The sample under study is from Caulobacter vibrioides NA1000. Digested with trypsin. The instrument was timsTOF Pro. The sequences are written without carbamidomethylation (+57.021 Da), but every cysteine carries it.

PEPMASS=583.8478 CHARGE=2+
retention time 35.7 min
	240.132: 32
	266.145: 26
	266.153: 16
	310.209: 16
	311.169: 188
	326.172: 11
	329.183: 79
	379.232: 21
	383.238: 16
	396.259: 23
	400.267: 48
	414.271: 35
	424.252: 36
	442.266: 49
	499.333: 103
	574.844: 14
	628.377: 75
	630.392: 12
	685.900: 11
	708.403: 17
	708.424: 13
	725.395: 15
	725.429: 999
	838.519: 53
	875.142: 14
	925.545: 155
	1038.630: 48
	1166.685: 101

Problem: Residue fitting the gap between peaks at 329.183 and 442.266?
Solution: The step is 113.083; leucine or isoleucine (L/I) has residue mass 113.084 and matches it.

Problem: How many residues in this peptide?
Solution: It contains 11 residues.

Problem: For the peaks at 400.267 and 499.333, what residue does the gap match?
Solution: Peak-to-peak difference 99.066; matches valine (V), residue mass 99.068.

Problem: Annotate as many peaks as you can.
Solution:
b4-H2O: 311.169
internal PEV: 326.172
b4: 329.183
y3-NH3: 383.238
y3: 400.267
a5: 414.271
b5-H2O: 424.252
b5: 442.266
y4: 499.333
p-H2O^2: 574.844
y5: 628.377
y6-NH3: 708.403
y6: 725.429
y7: 838.519
y8: 925.545
y9: 1038.630
p: 1166.685

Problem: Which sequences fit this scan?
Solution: GALSLPEVPKR (almost certain)

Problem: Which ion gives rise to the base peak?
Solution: What appears at m/z 725.429 is y6, namely the last 6 residues (PEVPKR), charge 1+.

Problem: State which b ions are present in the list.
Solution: b4 and b5.